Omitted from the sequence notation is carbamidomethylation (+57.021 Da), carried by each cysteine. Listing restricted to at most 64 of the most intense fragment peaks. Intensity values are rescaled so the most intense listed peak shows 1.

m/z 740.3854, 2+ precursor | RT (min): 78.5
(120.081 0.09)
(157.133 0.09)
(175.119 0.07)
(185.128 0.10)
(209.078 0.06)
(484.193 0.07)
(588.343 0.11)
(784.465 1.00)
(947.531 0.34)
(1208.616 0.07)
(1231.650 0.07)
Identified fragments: 157.133: a2+; 175.119: y1+; 185.128: b2+; 588.343: y6+; 784.465: y8+; 947.531: y9+; 1208.616: y12+
Candidates, best first:
1. ALSGGM(+15.99)YPVSAALAR | fairly confident
Mods: oxidation on M6 | Chemical formula: C64H106N18O20S | Calculated mass: 1478.7551 Da | Mass error: +0.7 ppm | Bonds covered: 6 of 14 | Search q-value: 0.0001 | Precursor neutral mass: 1478.756 Da | Order not fixed by the main ion series: A1-L2, G4-M6, P8-V9, S10-A14

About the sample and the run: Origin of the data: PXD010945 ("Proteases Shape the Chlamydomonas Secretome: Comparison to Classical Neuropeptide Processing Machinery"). The sample derives from Chlamydomonas reinhardtii. Sample details: material: soluble secretome of mating gametes; extract: SDS-PAGE gel slice, tryptic digest. Enzyme used for proteolysis: trypsin. The peptides were measured on Orbitrap Fusion.